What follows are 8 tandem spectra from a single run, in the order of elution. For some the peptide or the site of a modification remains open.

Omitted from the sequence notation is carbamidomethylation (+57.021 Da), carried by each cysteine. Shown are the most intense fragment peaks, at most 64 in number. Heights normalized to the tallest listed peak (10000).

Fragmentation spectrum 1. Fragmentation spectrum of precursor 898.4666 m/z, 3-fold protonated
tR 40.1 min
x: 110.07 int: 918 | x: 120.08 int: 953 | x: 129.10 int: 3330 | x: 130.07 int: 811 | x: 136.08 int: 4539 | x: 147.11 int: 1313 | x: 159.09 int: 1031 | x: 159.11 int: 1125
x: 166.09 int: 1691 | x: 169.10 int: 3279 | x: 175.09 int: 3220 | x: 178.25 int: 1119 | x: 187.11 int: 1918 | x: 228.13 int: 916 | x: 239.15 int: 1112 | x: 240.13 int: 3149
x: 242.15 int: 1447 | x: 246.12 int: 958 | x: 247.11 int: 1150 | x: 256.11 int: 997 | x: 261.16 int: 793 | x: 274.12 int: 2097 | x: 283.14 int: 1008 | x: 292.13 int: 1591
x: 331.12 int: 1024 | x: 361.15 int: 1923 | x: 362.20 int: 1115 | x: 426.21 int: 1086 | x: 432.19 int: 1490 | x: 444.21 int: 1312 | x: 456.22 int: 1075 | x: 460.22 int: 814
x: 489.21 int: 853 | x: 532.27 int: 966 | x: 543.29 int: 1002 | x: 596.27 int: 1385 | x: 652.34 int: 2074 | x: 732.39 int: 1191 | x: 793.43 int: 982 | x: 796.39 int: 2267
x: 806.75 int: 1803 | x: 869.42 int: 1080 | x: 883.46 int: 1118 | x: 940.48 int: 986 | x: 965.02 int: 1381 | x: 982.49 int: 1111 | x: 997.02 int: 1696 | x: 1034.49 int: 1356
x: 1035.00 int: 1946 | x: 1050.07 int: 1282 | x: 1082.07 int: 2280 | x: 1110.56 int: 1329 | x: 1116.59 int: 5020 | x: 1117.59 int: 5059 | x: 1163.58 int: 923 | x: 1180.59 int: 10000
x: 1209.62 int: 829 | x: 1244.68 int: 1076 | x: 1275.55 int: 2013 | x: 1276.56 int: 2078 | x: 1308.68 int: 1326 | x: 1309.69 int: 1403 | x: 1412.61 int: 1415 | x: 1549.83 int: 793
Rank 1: VSAW[Oxidation]AGIINSELQKPTSVSLSM[Oxidation]TNK (more likely than not)
Neutral mass: 2692.378 Da
Identified fragments: 129.10 -> y1-H2O+, 147.11 -> y1+, 159.09 -> imm. W, 159.11 -> a2+, 169.10 -> b2-H2O+, 187.11 -> b2+, 228.13 -> int IN, 240.13 -> b3-H2O+, 242.15 -> int LQ, 246.12 -> int AW[Oxidation]-CO, 261.16 -> y2+, 274.12 -> int AW[Oxidation], 331.12 -> int NSE, 361.15 -> int SAW[Oxidation], 362.20 -> y3+, 432.19 -> int SAW[Oxidation]A, 444.21 -> int INSE, 460.22 -> b4+, 532.27 -> y5-CH4SO+, 596.27 -> y5+, 732.39 -> y7-CH4SO+, 796.39 -> y7+, 883.46 -> y16++, 940.48 -> y17++, 965.02 -> y18-CH4SO++, 982.49 -> y9+, 997.02 -> y18++, 1050.07 -> y20-CH4SO++, 1082.07 -> y20++, 1116.59 -> y11-CH4SO+, 1117.59 -> y21++, 1180.59 -> y11+, 1209.62 -> y22-H2O++, 1244.68 -> y12-CH4SO+, 1308.68 -> y12+, 1309.69 -> y12+ iso1, 1549.83 -> y14+

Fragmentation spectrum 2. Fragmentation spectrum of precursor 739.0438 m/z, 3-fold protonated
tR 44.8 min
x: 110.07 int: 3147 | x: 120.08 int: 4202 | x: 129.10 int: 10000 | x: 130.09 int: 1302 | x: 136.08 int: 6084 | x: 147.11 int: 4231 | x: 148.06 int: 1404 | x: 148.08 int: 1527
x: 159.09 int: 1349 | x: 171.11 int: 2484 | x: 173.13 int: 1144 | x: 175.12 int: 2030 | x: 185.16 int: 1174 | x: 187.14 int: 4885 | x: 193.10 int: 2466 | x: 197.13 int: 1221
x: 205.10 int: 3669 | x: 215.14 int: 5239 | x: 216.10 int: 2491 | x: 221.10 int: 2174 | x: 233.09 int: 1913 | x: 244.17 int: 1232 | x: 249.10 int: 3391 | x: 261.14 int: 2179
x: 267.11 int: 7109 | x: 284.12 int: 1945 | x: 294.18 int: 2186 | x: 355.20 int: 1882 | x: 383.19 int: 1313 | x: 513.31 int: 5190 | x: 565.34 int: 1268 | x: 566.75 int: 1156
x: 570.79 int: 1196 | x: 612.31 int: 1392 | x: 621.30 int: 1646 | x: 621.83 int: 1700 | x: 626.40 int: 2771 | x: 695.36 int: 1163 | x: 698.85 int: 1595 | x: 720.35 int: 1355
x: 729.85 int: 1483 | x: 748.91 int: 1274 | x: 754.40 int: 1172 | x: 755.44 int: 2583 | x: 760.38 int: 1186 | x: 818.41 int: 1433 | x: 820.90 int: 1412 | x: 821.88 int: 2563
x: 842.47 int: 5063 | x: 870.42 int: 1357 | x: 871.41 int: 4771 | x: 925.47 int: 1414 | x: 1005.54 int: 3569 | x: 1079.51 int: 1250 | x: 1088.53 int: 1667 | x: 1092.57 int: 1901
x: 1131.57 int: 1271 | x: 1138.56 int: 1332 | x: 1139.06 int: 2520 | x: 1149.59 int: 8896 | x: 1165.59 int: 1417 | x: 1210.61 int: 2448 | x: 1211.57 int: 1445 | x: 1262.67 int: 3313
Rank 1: VYAEM[Oxidation]QTLLGSYSELPQLR as its M+1 isotope (almost certain)
Calculated monoisotopic mass: 2213.1038 Da; Intensity explained: 26%; Protein match: ATP synthase subunit delta (atpH, A0A2D3NAJ8); Neutral mass: 2214.110 Da (M+1 peak)
Identified fragments: 136.08 -> imm. Y, 175.12 -> y1+, 513.31 -> y4+, 626.40 -> y5+, 755.44 -> y6+, 842.47 -> y7+, 1005.54 -> y8+, 1092.57 -> y9+, 1131.57 -> y10-H2O+, 1149.59 -> y10+, 1262.67 -> y11+

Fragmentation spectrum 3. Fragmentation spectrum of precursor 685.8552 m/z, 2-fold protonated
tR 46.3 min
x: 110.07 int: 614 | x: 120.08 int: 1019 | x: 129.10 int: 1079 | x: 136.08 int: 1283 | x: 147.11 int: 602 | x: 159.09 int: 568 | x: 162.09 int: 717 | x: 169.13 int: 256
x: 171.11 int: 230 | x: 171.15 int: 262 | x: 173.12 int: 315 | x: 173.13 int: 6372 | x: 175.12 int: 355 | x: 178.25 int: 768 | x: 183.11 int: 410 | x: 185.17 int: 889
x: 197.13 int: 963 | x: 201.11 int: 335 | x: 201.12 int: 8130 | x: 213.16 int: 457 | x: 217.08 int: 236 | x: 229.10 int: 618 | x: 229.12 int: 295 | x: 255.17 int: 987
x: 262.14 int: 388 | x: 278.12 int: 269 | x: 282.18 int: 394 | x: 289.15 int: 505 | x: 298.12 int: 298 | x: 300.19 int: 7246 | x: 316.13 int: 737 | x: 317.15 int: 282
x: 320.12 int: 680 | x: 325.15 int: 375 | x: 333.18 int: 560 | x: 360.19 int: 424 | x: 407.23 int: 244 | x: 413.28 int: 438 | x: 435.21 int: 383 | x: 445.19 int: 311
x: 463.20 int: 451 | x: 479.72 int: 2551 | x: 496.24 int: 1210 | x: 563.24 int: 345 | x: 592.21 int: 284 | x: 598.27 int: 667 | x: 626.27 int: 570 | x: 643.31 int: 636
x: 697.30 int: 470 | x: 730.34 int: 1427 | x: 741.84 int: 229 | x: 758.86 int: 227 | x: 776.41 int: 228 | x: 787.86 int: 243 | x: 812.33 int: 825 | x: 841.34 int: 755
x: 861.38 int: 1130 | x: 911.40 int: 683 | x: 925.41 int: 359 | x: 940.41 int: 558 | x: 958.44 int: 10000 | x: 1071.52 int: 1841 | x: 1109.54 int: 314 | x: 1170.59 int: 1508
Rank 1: SIVLPMSFYADK (almost certain)
Calculated monoisotopic mass: 1369.6952 Da; Intensity explained: 77%; Neutral mass: 1369.696 Da
Identified fragments: 120.08 -> imm. F, 129.10 -> y1-H2O+, 136.08 -> imm. Y, 147.11 -> y1+, 173.13 -> a2+, 183.11 -> b2-H2O+, 185.17 -> int IV-CO, 201.11 -> int PM-CO, 201.12 -> b2+, 213.16 -> int IV, 229.10 -> int PM, 262.14 -> y2+, 282.18 -> b3-H2O+, 298.12 -> int PMS-H2O, 300.19 -> b3+, 316.13 -> int PMS, 333.18 -> y3+, 413.28 -> b4+, 463.20 -> int PMSF, 479.72 -> y8++, 496.24 -> y4+, 626.27 -> int PMSFY, 643.31 -> y5+, 697.30 -> int PMSFYA, 730.34 -> y6+, 861.38 -> y7+, 958.44 -> y8+, 1071.52 -> y9+, 1170.59 -> y10+

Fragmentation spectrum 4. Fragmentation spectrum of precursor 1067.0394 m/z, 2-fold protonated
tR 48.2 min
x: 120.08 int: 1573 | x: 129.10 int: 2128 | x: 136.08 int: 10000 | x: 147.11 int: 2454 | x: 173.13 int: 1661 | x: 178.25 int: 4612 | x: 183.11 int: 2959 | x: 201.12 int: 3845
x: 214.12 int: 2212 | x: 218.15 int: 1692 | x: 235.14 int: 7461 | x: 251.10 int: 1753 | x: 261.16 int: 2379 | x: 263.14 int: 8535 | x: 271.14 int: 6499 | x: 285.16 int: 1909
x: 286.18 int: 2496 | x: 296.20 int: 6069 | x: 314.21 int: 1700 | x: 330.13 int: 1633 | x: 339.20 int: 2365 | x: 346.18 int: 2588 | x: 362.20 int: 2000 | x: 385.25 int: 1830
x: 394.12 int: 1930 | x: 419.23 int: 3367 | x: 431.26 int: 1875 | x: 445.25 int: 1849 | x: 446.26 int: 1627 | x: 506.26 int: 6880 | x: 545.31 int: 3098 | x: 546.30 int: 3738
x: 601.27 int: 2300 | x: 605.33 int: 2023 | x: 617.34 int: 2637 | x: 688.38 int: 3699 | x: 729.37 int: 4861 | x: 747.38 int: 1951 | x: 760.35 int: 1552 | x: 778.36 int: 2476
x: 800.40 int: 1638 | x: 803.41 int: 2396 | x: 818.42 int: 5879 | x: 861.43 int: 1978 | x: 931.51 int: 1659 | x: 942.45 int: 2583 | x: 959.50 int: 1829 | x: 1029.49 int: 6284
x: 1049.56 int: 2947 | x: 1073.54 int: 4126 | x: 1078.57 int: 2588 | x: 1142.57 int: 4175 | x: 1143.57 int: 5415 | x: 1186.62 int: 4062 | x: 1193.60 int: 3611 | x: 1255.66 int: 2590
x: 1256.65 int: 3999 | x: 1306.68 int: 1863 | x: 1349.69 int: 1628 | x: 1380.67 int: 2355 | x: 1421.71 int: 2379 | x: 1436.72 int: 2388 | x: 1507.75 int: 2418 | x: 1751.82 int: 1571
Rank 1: YVLSYASYINK[Formyl]DAAGGWVK (highly likely)
Calculated monoisotopic mass: 2132.0579 Da; Intensity explained: 31%; Neutral mass: 2132.064 Da
Identified fragments: 129.10 -> y1-H2O+, 136.08 -> imm. Y, 147.11 -> y1+, 235.14 -> a2+, 263.14 -> b2+, 445.25 -> b4-H2O+, 546.30 -> y5+, 617.34 -> y6+, 688.38 -> y7+, 803.41 -> y8+, 959.50 -> y9+, 1073.54 -> y10+, 1186.62 -> y11+, 1349.69 -> y12+, 1436.72 -> y13+, 1507.75 -> y14+
Apparently also in the isolation window: VTLAYDDVLLSSSYVSGTNK/2 at m/z 1066.54, with 201.12 -> b2+, 261.16 -> y2+, 314.21 -> b3+, 362.20 -> y3+, 385.25 -> b4+, 419.23 -> y4+, 506.26 -> y5+, 605.33 -> y6+, 778.36 -> b7+, 942.45 -> y9+, 1029.49 -> y10+, 1142.57 -> y11+, 1255.66 -> y12+

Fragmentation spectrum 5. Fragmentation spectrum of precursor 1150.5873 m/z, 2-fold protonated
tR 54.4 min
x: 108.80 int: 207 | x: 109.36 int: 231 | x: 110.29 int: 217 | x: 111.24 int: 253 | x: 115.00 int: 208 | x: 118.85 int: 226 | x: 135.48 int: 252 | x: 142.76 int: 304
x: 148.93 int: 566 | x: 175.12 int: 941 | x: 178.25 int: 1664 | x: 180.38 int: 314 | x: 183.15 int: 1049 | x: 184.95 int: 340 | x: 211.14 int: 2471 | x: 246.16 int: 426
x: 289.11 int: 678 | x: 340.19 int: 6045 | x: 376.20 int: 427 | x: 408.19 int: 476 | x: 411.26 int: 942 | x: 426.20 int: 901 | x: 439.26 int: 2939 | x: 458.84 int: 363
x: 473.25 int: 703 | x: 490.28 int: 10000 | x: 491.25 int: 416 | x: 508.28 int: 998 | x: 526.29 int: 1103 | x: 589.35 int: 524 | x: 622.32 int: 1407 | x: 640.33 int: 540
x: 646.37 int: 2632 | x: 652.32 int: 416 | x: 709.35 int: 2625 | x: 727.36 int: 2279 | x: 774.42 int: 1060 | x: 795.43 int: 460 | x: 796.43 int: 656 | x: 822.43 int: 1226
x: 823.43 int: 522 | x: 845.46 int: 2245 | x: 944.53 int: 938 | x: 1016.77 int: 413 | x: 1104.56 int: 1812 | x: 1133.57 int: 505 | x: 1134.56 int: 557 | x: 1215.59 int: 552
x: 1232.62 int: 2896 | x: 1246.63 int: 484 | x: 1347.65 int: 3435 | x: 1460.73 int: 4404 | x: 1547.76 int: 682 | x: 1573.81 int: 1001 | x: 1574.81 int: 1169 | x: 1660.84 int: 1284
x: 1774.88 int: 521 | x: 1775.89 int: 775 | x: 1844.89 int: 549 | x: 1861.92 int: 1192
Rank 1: [Delta:H(2)C(2)]-LAEVSNSIIDQCVAQGVPFAR (highly likely)
Calculated monoisotopic mass: 2299.1631 Da; Intensity explained: 85%; Protein match: succinate dehydrogenase (sdhA, A0A0S3UKA6); Neutral mass: 2299.160 Da
Identified fragments: 175.12 -> y1+, 183.15 -> a2+, 211.14 -> b2+, 246.16 -> y2+, 289.11 -> int SNS, 340.19 -> b3+, 376.20 -> y3-NH3+, 411.26 -> a4+, 439.26 -> b4+, 473.25 -> y4-NH3+, 490.28 -> y4+, 508.28 -> b5-H2O+, 526.29 -> b5+, 589.35 -> y5+, 622.32 -> b6-H2O+, 640.33 -> b6+, 646.37 -> y6+, 709.35 -> b7-H2O+, 727.36 -> b7+, 774.42 -> y7+, 822.43 -> b8-H2O+, 823.43 -> b8-NH3+, 845.46 -> y8+, 944.53 -> y9+, 1104.56 -> y10+, 1215.59 -> y11-NH3+, 1232.62 -> y11+, 1347.65 -> y12+, 1460.73 -> y13+, 1573.81 -> y14+, 1574.81 -> y14+ iso1, 1660.84 -> y15+, 1774.88 -> y16+, 1775.89 -> y16+ iso1, 1844.89 -> y17-NH3+, 1861.92 -> y17+

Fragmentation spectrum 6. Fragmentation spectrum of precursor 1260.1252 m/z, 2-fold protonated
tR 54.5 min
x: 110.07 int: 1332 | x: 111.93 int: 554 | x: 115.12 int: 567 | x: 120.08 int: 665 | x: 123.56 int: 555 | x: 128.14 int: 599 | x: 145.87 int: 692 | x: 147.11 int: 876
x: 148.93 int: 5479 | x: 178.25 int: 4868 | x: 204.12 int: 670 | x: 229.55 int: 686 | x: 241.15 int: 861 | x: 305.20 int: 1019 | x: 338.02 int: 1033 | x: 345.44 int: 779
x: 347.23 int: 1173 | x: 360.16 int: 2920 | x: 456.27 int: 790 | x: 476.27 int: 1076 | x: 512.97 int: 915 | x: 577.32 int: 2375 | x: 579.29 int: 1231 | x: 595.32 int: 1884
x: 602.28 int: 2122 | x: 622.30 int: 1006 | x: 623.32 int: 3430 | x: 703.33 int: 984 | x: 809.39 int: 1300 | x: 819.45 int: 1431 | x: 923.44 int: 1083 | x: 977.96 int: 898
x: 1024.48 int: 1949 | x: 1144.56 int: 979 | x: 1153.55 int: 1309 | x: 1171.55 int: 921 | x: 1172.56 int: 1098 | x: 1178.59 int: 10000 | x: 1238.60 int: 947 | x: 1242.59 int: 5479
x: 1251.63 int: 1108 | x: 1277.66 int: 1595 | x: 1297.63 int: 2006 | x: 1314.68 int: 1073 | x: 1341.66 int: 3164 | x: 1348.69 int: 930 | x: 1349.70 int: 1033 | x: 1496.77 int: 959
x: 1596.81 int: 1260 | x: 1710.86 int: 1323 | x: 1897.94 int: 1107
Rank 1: [Delta:H(2)C(2)]-TLTSGHWNTFAVPFDIETESLK (highly likely)
Calculated monoisotopic mass: 2518.2380 Da; Intensity explained: 64%; Neutral mass: 2518.236 Da
Identified fragments: 110.07 -> imm. H, 120.08 -> imm. F, 147.11 -> y1+, 241.15 -> b2+, 347.23 -> y3+, 360.16 -> int PFD, 476.27 -> y4+, 577.32 -> y5+, 595.32 -> a6+, 602.28 -> int PFDIE, 623.32 -> b6+, 703.33 -> int PFDIET, 809.39 -> b7+, 819.45 -> y7+, 923.44 -> b8+, 1024.48 -> b9+, 1153.55 -> b10-H2O+, 1171.55 -> b10+, 1172.56 -> b10+ iso1, 1178.59 -> y10+, 1242.59 -> b11+, 1277.66 -> y11+, 1341.66 -> b12+, 1348.69 -> y12+, 1349.70 -> y12+ iso1, 1596.81 -> y14+, 1710.86 -> y15+

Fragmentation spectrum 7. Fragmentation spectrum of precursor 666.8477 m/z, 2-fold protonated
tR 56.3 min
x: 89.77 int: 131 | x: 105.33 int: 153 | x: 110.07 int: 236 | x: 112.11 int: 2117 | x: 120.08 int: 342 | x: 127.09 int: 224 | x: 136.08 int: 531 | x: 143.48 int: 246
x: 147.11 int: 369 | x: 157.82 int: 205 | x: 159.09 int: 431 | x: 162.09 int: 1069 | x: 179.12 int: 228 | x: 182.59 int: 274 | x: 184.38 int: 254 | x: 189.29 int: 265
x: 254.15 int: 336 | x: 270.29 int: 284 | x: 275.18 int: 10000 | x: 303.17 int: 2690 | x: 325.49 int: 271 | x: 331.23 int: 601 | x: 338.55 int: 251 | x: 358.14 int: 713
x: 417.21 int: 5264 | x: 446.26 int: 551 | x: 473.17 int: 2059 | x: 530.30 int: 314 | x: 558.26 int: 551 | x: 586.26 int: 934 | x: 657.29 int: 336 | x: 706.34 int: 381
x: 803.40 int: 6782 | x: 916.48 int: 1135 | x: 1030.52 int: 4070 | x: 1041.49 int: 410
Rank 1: [Delta:H(2)C(2)]-YINLPMEDIAK (highly likely)
Calculated monoisotopic mass: 1331.6795 Da; Intensity explained: 84%; Neutral mass: 1331.681 Da
Identified fragments: 136.08 -> imm. Y, 147.11 -> y1+, 162.09 -> a1+, 275.18 -> a2+, 303.17 -> b2+, 331.23 -> y3+, 358.14 -> int PME, 417.21 -> b3+, 446.26 -> y4+, 473.17 -> int PMED, 530.30 -> b4+, 586.26 -> int PMEDI, 657.29 -> int PMEDIA, 706.34 -> y6+, 803.40 -> y7+, 916.48 -> y8+, 1030.52 -> y9+

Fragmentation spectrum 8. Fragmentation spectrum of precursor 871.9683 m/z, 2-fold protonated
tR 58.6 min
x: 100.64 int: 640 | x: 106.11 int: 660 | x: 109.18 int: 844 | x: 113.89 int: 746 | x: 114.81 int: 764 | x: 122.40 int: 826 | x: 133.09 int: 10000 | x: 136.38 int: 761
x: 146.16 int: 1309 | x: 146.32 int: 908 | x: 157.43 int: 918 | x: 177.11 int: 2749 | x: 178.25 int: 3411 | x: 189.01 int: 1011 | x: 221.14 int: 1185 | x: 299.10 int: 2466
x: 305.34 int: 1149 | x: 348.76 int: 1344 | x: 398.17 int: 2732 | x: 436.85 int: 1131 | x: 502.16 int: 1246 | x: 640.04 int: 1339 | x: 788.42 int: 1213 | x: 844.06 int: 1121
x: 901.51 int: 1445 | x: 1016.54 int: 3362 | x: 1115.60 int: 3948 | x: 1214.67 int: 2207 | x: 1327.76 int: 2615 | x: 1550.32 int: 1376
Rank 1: DNSVLVVDLSGVLNE[Methyl]R (less likely)
Neutral mass: 1741.922 Da
Identified fragments: 299.10 -> b3-H2O+, 398.17 -> b4-H2O+, 788.42 -> y7+, 901.51 -> y8+, 1016.54 -> y9+, 1115.60 -> y10+, 1214.67 -> y11+, 1327.76 -> y12+

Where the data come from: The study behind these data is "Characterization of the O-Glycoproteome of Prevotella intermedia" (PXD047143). The sample was prepared from Prevotella intermedia ATCC 25611 = DSM 20706. Conditions of this sample: strain: ATCC 25611. Protein digestion was performed with trypsin. Instrument | Orbitrap Fusion Lumos.